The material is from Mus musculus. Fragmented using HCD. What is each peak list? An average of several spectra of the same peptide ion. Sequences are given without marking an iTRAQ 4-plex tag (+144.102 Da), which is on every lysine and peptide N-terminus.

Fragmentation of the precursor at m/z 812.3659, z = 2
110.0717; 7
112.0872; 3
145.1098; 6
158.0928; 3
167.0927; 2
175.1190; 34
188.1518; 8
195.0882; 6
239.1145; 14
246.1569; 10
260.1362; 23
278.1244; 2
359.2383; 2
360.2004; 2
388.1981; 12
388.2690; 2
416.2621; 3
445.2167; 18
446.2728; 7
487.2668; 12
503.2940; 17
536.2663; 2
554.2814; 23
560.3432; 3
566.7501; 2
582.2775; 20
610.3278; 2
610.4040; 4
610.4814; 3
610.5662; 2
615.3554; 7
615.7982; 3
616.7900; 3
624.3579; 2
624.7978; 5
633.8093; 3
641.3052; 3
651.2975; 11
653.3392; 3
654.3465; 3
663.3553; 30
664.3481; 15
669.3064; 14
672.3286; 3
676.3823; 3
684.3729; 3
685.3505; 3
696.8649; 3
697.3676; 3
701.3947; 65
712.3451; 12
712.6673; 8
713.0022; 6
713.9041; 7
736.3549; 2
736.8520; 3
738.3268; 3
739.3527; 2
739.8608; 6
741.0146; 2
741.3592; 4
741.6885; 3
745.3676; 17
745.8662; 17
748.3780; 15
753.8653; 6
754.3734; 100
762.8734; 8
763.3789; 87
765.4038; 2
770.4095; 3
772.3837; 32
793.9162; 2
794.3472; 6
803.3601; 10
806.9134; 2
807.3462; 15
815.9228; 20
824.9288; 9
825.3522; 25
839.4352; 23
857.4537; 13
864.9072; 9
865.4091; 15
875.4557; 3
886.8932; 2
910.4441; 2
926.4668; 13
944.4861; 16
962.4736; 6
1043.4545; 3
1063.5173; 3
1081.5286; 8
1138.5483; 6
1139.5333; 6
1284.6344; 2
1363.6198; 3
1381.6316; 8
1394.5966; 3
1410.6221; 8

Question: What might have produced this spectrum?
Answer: DQGHSSS(ph)PTGSLAR - 0.95

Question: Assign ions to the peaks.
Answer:
110.0717 → imm(H)
112.0872 → imm(R-NH3)
145.1098 → whole tag
158.0928 → y1-NH3
167.0927 → int(GH-CO)
175.1190 → y1
195.0882 → int(GH)
246.1569 → y2
260.1362 → b1
359.2383 → y3
360.2004 → a2
388.1981 → b2
445.2167 → b3
446.2728 → y4
503.2940 → y5
554.2814 → a4
582.2775 → b4
633.8093 → y13-H3PO4 2+
641.3052 → a5
651.2975 → b5-H2O
669.3064 → b5
684.3729 → y7-NH3
701.3947 → y7
738.3268 → b6-H2O
763.3789 → precursor-H3PO4 2+
770.4095 → y8-H3PO4
803.3601 → precursor-H2O 2+
857.4537 → y9-H3PO4
944.4861 → y10-H3PO4

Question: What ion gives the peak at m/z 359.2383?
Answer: Assignment for m/z 359.2383: y3, i.e. the last 3 residues (LAR), charge 1+.

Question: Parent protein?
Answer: NHS-like protein 2 (Nhsl2, B1AXH1), residues 295 to 308.

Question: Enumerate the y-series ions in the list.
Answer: y1, y2, y3, y4, y5 and y7.

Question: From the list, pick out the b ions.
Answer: b1, b2, b3, b4 and b5.